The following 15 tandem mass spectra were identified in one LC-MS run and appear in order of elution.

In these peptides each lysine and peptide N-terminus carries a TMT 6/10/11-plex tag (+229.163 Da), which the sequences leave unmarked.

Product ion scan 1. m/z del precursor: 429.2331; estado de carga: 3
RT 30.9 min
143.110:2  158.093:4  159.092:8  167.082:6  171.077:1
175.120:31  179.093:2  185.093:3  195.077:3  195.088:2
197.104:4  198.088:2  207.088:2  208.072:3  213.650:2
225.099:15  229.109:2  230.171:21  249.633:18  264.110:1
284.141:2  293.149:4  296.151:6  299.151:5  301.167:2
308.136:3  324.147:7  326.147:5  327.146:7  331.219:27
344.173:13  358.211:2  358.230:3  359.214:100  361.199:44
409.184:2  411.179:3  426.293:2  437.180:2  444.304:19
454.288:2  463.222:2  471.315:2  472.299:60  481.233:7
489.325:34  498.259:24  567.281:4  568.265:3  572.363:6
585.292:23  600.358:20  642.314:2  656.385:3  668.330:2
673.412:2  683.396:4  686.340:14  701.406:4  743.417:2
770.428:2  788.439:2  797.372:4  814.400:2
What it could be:
1. ELQTSHWR [99%]
Explained intensity: 84%
Peaks accounted for:
175.120 y1
361.199 y2
498.259 y3
249.633 y3²⁺
585.292 y4
293.149 y4²⁺
686.340 y5
814.400 y6
359.214 b1
472.299 b2
600.358 b3
701.406 b4
788.439 b5
158.093 y1-NH3
344.173 y2-NH3
481.233 y3-NH3
567.281 y4-H2O
568.265 y4-NH3
284.141 y4-H2O²⁺
668.330 y5-H2O
797.372 y6-NH3
454.288 b2-H2O
683.396 b4-H2O
770.428 b5-H2O
331.219 a1
444.304 a2
572.363 a3
673.412 a4
197.104 SH-CO internal
207.088 SH-H2O internal
225.099 SH internal
296.151 HW-CO internal
308.136 TSH-H2O internal
324.147 HW internal
326.147 TSH internal
411.179 SHW internal
159.092 W immonium
230.171 cleaved tag

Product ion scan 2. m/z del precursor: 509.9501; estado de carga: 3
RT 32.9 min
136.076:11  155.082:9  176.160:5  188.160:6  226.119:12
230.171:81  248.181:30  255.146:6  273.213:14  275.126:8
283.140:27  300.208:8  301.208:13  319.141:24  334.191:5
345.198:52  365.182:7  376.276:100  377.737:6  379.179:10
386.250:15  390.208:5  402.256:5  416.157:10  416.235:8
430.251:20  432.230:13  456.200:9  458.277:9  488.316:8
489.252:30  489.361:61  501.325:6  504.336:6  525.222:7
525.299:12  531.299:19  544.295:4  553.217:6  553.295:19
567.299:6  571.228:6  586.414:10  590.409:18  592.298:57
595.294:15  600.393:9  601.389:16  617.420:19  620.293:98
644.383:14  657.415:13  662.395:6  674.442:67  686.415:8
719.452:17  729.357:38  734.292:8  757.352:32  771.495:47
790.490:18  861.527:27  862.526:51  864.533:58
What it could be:
1. DSGMHPGQLK [99%]
Explained intensity: 58%
Organism: Drosophila melanogaster
Peaks accounted for:
376.276 y1
489.361 y2
617.420 y3
674.442 y4
771.495 y5
386.250 y5²⁺
345.198 b1
432.230 b2
489.252 b3
620.293 b4
757.352 b5
379.179 b5²⁺
600.393 y3-NH3
657.415 y4-NH3
377.737 y5-NH3²⁺
592.298 a4
729.357 a5
155.082 PG internal
283.140 PGQ internal
230.171 cleaved tag

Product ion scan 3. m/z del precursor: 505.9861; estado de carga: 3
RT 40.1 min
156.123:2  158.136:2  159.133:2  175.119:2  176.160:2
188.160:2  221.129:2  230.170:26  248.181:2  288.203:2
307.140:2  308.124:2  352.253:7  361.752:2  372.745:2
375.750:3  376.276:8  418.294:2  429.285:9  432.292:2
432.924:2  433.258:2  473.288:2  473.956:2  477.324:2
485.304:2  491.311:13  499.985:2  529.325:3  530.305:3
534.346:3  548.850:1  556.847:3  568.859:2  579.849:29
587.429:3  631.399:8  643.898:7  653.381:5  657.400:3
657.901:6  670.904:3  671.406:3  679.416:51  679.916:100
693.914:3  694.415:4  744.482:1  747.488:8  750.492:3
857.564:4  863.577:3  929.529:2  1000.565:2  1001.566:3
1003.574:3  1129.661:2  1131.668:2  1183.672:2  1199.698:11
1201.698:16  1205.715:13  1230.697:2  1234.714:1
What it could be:
1. WRSLLGPTK [90%]
Explained intensity: 14%
Peaks accounted for:
376.276 y1
477.324 y2
631.399 y4
744.482 y5
372.745 y5²⁺
857.564 y6
429.285 y6²⁺
499.985 parent-H2O³⁺
230.170 cleaved tag

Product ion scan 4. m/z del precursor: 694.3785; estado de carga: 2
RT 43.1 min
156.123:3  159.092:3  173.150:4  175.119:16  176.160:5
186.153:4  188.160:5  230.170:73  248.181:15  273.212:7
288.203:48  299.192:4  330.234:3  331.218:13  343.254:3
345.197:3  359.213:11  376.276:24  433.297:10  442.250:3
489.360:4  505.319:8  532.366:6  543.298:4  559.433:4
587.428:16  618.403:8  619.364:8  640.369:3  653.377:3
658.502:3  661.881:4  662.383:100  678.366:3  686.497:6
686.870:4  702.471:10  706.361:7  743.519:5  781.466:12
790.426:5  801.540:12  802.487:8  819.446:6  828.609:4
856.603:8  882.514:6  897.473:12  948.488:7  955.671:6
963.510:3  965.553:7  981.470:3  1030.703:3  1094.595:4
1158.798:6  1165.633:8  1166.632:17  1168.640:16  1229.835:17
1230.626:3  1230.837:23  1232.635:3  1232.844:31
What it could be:
1. EM[+15.9949]TYLEK [90%]
Explained intensity: 42%
Organism: Drosophila melanogaster
Peaks accounted for:
376.276 y1
505.319 y2
618.403 y3
781.466 y4
882.514 y5
359.213 b1
965.553 y6-CH4SO
442.250 b2-CH4SO
543.298 b3-CH4SO
706.361 b4-CH4SO
819.446 b5-CH4SO
948.488 b6-CH4SO
331.218 a1
662.383 parent-CH4SO²⁺
230.170 cleaved tag

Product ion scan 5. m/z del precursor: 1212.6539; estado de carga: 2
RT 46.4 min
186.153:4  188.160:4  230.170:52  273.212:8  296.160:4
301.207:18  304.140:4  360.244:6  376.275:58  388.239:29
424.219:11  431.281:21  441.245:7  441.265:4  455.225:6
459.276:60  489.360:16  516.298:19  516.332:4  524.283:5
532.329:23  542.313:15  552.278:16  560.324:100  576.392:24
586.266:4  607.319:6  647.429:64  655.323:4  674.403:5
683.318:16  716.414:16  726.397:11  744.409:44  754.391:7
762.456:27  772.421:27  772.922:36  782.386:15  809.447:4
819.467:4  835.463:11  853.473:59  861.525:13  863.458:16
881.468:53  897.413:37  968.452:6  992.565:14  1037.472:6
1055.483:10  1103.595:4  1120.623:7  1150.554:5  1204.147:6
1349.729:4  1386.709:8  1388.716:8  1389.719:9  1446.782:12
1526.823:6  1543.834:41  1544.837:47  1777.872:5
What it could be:
1. ASATPSHPPTQQMVDASIK [99%]
Explained intensity: 85%
Peaks accounted for:
376.275 y1
489.360 y2
576.392 y3
647.429 y4
762.456 y5
861.525 y6
992.565 y7
1120.623 y8
1349.729 y10
1446.782 y11
1543.834 y12
772.421 y12²⁺
301.207 b1
388.239 b2
459.276 b3
560.324 b4
744.409 b6
881.468 b7
782.386 b13²⁺
1777.872 b15
1103.595 y8-NH3
441.265 b3-H2O
542.313 b4-H2O
726.397 b6-H2O
863.458 b7-H2O
273.212 a1
360.244 a2
431.281 a3
532.329 a4
716.414 a6
853.473 a7
1204.147 parent-NH3²⁺
296.160 PPT internal
424.219 PPTQ internal
455.225 PTQQ internal
552.278 PPTQQ internal
586.266 PTQQM internal
683.318 PPTQQM internal
230.170 cleaved tag
772.922 y12²⁺ 13C
1544.837 y12 13C

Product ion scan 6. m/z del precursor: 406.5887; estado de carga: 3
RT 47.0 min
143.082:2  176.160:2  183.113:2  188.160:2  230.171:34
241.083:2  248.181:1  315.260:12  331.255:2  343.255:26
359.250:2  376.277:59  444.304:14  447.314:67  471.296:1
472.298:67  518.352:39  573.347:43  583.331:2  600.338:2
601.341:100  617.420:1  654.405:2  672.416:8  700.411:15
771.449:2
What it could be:
1. LEEVAAK [99%]
Explained intensity: 97%
Organism: Drosophila melanogaster
Peaks accounted for:
376.277 y1
447.314 y2
518.352 y3
617.420 y4
343.255 b1
472.298 b2
601.341 b3
700.411 b4
771.449 b5
359.250 y1-NH3
583.331 b3-H2O
315.260 a1
444.304 a2
573.347 a3
672.416 a4
143.082 AA internal
230.171 cleaved tag

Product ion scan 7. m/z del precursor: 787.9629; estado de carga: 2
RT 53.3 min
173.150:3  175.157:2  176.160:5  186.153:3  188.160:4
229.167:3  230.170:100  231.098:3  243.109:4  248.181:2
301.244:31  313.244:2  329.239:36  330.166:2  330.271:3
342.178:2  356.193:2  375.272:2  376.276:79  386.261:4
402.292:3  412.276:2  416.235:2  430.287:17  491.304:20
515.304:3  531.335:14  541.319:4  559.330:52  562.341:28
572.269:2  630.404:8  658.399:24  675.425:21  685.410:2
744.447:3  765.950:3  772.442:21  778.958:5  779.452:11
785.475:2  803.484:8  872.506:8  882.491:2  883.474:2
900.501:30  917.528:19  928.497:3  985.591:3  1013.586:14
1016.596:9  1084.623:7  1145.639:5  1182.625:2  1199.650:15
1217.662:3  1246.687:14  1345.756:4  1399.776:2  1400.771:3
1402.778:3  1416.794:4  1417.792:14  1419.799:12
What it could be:
1. VTEVNQLADK [99%]
Explained intensity: 87%
Organism: Drosophila melanogaster
Peaks accounted for:
376.276 y1
491.304 y2
562.341 y3
675.425 y4
803.484 y5
917.528 y6
1016.596 y7
1145.639 y8
1246.687 y9
329.239 b1
430.287 b2
559.330 b3
658.399 b4
772.442 b5
900.501 b6
1013.586 b7
1084.623 b8
1199.650 b9
785.475 y5-H2O
412.276 b2-H2O
541.319 b3-H2O
882.491 b6-H2O
883.474 b6-NH3
1182.625 b9-NH3
301.244 a1
402.292 a2
531.335 a3
630.404 a4
744.447 a5
872.506 a6
985.591 a7
778.958 parent-H2O²⁺
779.452 parent-NH3²⁺
231.098 TE internal
243.109 NQ internal
330.166 TEV internal
342.178 VNQ internal
356.193 NQL internal
230.170 cleaved tag

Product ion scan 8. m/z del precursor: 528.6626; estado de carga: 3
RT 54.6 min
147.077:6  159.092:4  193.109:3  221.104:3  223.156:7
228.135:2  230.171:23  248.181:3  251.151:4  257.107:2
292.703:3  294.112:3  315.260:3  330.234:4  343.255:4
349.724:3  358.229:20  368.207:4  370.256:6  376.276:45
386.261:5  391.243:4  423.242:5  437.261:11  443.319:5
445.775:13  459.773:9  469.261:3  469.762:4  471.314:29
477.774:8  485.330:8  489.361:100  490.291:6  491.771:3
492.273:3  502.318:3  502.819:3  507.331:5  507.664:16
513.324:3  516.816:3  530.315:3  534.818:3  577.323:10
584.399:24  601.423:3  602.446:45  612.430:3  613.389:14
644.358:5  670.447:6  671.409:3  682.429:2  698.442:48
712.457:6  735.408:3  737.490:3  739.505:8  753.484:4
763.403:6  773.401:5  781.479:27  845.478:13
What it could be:
1. QILNM[+15.9949]HIIK [99%]
Explained intensity: 66%
Organism: Drosophila melanogaster
Peaks accounted for:
376.276 y1
489.361 y2
602.446 y3
739.505 y4
370.256 y4²⁺
358.229 b1
471.314 b2
584.399 b3
698.442 b4
845.478 b5
491.771 b6²⁺
781.479 b5-CH4SO
330.234 a1
443.319 a2
670.447 a4
507.331 parent-CH4SO³⁺
223.156 HI-CO internal
228.135 LN internal
251.151 HI internal
230.171 cleaved tag
492.273 b6²⁺ 13C

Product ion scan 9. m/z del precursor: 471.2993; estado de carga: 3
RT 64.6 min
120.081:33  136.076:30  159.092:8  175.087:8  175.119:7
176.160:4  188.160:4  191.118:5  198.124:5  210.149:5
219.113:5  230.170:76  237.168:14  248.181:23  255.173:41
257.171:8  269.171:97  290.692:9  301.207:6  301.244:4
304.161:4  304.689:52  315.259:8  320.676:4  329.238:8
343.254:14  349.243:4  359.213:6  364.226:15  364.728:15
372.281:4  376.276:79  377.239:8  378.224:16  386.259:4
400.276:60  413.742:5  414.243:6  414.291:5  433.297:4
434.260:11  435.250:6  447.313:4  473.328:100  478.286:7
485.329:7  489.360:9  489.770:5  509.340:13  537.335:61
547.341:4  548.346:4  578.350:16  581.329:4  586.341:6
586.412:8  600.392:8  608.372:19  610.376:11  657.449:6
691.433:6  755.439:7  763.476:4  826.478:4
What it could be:
1. IGHAFALPK [99%]
Explained intensity: 66%
Organism: Drosophila melanogaster
Peaks accounted for:
376.276 y1
473.328 y2
237.168 y2²⁺
586.412 y3
657.449 y4
343.254 b1
400.276 b2
537.335 b3
269.171 b3²⁺
608.372 b4
304.689 b4²⁺
755.439 b5
378.224 b5²⁺
826.478 b6
413.742 b6²⁺
315.259 a1
372.281 a2
509.340 a3
191.118 AF-CO internal
219.113 AF internal
120.081 F immonium
230.170 cleaved tag

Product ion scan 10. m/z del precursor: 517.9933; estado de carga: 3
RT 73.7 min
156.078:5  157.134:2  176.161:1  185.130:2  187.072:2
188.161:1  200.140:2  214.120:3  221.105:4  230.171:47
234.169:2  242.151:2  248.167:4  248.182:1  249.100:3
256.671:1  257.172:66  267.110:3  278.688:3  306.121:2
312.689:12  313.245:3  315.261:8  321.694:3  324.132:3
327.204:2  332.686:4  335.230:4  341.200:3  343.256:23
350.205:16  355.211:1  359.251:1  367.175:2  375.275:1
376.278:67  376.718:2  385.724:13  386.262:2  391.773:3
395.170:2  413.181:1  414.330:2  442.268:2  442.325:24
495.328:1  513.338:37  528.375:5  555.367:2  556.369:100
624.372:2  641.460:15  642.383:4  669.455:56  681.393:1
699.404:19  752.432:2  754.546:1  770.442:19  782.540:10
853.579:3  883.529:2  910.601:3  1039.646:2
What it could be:
1. LVNLLAGEHK [99%]
Explained intensity: 93%
Peaks accounted for:
376.278 y1
513.338 y2
257.172 y2²⁺
642.383 y3
321.694 y3²⁺
699.404 y4
350.205 y4²⁺
770.442 y5
385.724 y5²⁺
883.529 y6
442.268 y6²⁺
343.256 b1
442.325 b2
556.369 b3
669.455 b4
782.540 b5
853.579 b6
910.601 b7
1039.646 b8
359.251 y1-NH3
495.328 y2-H2O
624.372 y3-H2O
312.689 y3-H2O²⁺
681.393 y4-H2O
341.200 y4-H2O²⁺
752.432 y5-H2O
376.718 y5-H2O²⁺
315.261 a1
414.330 a2
528.375 a3
641.460 a4
754.546 a5
157.134 LA-CO internal
185.130 LA internal
187.072 GE internal
214.120 VN internal
242.151 LAG internal
249.100 EH-H2O internal
267.110 EH internal
306.121 GEH-H2O internal
324.132 GEH internal
327.204 VNL internal
395.170 AGEH internal
230.171 cleaved tag

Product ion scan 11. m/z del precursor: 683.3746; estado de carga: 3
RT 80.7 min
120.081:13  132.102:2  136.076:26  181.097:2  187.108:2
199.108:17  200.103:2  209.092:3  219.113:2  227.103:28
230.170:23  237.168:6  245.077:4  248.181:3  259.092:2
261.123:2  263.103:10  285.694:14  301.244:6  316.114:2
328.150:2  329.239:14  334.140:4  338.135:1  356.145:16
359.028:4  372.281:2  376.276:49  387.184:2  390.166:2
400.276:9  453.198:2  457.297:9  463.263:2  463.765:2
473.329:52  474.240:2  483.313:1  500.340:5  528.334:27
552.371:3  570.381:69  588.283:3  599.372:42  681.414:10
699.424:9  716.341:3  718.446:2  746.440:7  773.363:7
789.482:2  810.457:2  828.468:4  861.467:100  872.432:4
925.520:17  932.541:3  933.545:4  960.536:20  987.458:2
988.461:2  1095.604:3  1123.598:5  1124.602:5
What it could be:
1. VAGAAFDVYPEEPPK [99%]
Explained intensity: 93%
Organism: Drosophila melanogaster
Peaks accounted for:
376.276 y1
473.329 y2
237.168 y2²⁺
570.381 y3
285.694 y3²⁺
699.424 y4
828.468 y5
925.520 y6
463.263 y6²⁺
329.239 b1
400.276 b2
457.297 b3
528.334 b4
599.372 b5
746.440 b6
861.467 b7
960.536 b8
1123.598 b9
552.371 y3-H2O
681.414 y4-H2O
810.457 y5-H2O
301.244 a1
372.281 a2
500.340 a4
718.446 a6
932.541 a8
1095.604 a9
199.108 PE-CO internal
200.103 AGA internal
209.092 PE-H2O internal
219.113 AF internal
227.103 PE internal
259.092 EE internal
261.123 YP internal
263.103 FD internal
334.140 AFD internal
338.135 PEE-H2O internal
356.145 PEE internal
390.166 YPE internal
453.198 PEEP internal
120.081 F immonium
136.076 Y immonium
230.170 cleaved tag
463.765 y6²⁺ 13C
933.545 a8 13C
1124.602 b9 13C

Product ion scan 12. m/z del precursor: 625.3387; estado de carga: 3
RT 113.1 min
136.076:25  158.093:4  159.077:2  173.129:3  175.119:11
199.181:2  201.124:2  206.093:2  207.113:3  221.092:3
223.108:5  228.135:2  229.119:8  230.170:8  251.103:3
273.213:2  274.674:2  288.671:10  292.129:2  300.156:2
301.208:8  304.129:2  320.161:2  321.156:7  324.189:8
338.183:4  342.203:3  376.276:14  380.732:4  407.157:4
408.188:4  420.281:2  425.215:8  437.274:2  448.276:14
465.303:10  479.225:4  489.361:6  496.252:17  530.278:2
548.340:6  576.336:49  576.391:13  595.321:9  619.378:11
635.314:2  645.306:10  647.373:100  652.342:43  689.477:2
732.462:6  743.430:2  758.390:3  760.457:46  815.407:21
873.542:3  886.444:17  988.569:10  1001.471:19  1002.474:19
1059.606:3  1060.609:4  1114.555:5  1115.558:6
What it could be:
1. AFQALIDAYGVASYR [99%]
Explained intensity: 85%
Organism: Drosophila melanogaster
Peaks accounted for:
175.119 y1
338.183 y2
425.215 y3
496.252 y4
595.321 y5
652.342 y6
815.407 y7
886.444 y8
1001.471 y9
1114.555 y10
301.208 b1
448.276 b2
576.336 b3
647.373 b4
760.457 b5
873.542 b6
988.569 b7
1059.606 b8
158.093 y1-NH3
321.156 y2-NH3
408.188 y3-NH3
479.225 y4-NH3
635.314 y6-NH3
743.430 b5-NH3
273.213 a1
420.281 a2
548.340 a3
619.378 a4
732.462 a5
159.077 AS internal
201.124 ID-CO internal
221.092 YG internal
223.108 SY-CO internal
228.135 GVA internal
229.119 ID internal
251.103 SY internal
292.129 AYG internal
300.156 IDA internal
320.161 YGV internal
342.203 LID internal
407.157 DAYG internal
136.076 Y immonium
230.170 cleaved tag
1002.474 y9 13C
1060.609 b8 13C
1115.558 y10 13C

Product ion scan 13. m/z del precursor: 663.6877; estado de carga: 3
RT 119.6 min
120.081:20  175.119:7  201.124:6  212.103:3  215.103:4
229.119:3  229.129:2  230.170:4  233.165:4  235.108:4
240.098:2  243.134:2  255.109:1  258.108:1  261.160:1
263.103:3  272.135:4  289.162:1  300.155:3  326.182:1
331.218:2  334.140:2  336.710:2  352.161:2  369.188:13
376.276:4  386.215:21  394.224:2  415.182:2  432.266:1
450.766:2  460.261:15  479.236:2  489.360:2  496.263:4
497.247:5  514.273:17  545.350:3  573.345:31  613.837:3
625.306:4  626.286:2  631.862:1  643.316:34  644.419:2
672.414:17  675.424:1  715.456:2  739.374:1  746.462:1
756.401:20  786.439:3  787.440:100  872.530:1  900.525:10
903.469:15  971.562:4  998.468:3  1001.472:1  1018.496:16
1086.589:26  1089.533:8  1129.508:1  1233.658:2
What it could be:
1. TELVDIADFIEQPNR [99%]
Explained intensity: 93%
Peaks accounted for:
175.119 y1
289.162 y2
386.215 y3
514.273 y4
643.316 y5
756.401 y6
903.469 y7
1018.496 y8
1089.533 y9
331.218 b1
460.261 b2
573.345 b3
672.414 b4
787.440 b5
900.525 b6
971.562 b7
1086.589 b8
1233.658 b9
272.135 y2-NH3
369.188 y3-NH3
496.263 y4-H2O
497.247 y4-NH3
625.306 y5-H2O
626.286 y5-NH3
739.374 y6-NH3
1001.472 y8-NH3
432.266 a2
545.350 a3
644.419 a4
872.530 a6
201.124 DI-CO internal
212.103 PN internal
215.103 VD internal
229.119 DI internal
233.165 FI-CO internal
235.108 DF-CO internal
240.098 EQ-H2O internal
243.134 EL internal
258.108 EQ internal
261.160 FI internal
263.103 DF internal
300.155 DIA internal
334.140 ADF internal
415.182 DIAD internal
120.081 F immonium
230.170 cleaved tag
Probable co-eluting peptide: EFFESEMIADALK (3+, m/z 663.35): y1 376.276, y2 489.360, y4 675.424, y5 746.462, b6 998.468, b7 1129.508

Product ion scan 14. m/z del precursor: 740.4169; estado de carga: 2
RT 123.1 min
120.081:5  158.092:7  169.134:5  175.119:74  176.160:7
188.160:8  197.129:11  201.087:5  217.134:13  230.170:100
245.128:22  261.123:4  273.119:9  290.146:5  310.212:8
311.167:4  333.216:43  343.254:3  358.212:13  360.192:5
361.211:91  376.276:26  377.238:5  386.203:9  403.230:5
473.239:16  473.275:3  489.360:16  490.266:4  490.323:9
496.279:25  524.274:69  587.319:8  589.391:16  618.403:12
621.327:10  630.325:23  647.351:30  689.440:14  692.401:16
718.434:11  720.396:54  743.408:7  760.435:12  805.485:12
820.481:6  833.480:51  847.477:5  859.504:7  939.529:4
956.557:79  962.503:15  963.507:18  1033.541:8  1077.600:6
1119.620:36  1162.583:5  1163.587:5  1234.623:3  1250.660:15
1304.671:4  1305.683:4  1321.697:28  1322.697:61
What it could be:
1. MYPVLPFLDR [99%]
Explained intensity: 73%
Organism: Drosophila melanogaster
Peaks accounted for:
175.119 y1
290.146 y2
403.230 y3
647.351 y5
760.435 y6
859.504 y7
956.557 y8
1119.620 y9
361.211 b1
524.274 b2
621.327 b3
720.396 b4
833.480 b5
1077.600 b7
158.092 y1-NH3
273.119 y2-NH3
386.203 y3-NH3
630.325 y5-NH3
743.408 y6-NH3
939.529 y8-NH3
333.216 a1
496.279 a2
692.401 a4
805.485 a5
169.134 PV-CO internal
197.129 PV internal
217.134 PF-CO internal
245.128 PF internal
261.123 YP internal
310.212 PVL internal
358.212 LPF internal
360.192 YPV internal
473.239 PFLD internal
473.275 YPVL internal
120.081 F immonium
230.170 cleaved tag
Probable co-eluting peptide: FLVEEDAEAM[+15.9949]M[+15.9949]AELK (3+, m/z 739.38): y1 376.276, y2 489.360, b2 490.323, b3 589.391, y3 618.403, y4 689.440, b4 718.434, b5 847.477, b6 962.503, b7 1033.541, b8 1162.583

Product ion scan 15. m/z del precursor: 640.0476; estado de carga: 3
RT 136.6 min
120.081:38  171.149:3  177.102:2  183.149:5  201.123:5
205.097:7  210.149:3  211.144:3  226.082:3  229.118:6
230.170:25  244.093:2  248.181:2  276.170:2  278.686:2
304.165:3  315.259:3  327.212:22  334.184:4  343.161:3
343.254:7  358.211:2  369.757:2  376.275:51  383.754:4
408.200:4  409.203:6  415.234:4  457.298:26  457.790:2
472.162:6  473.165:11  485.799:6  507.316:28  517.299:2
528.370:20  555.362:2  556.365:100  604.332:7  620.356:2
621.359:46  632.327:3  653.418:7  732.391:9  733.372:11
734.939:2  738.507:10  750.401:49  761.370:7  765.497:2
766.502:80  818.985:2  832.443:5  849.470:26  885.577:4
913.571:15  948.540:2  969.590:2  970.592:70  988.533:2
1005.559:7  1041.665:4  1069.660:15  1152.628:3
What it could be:
1. LNVPIFGVVENMK [99%]
Explained intensity: 88%
Organism: Drosophila melanogaster
Peaks accounted for:
376.275 y1
507.316 y2
621.359 y3
750.401 y4
849.470 y5
948.540 y6
1005.559 y7
1152.628 y8
343.254 b1
457.298 b2
556.365 b3
653.418 b4
766.502 b5
913.571 b6
970.592 b7
1069.660 b8
604.332 y3-NH3
732.391 y4-H2O
733.372 y4-NH3
832.443 y5-NH3
988.533 y7-NH3
315.259 a1
528.370 a3
738.507 a5
885.577 a6
1041.665 a8
177.102 FG-CO internal
183.149 PI-CO internal
201.123 VE-CO internal
205.097 FG internal
211.144 PI internal
226.082 EN-H2O internal
229.118 VE internal
244.093 EN internal
304.165 FGV internal
343.161 VEN internal
358.211 PIF internal
415.234 PIFG internal
120.081 F immonium
230.170 cleaved tag

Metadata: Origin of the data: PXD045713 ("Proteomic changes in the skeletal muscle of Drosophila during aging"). The sample was sourced from Drosophila melanogaster. Recorded for this sample: run type: fraction series; strain: w1118; material: thorax (skeletal muscle), male; mixed conditions: age 1 week and 8 weeks; fraction: 15. Digestion: trypsin. MS instrument: Orbitrap Fusion | fragmentation: HCD.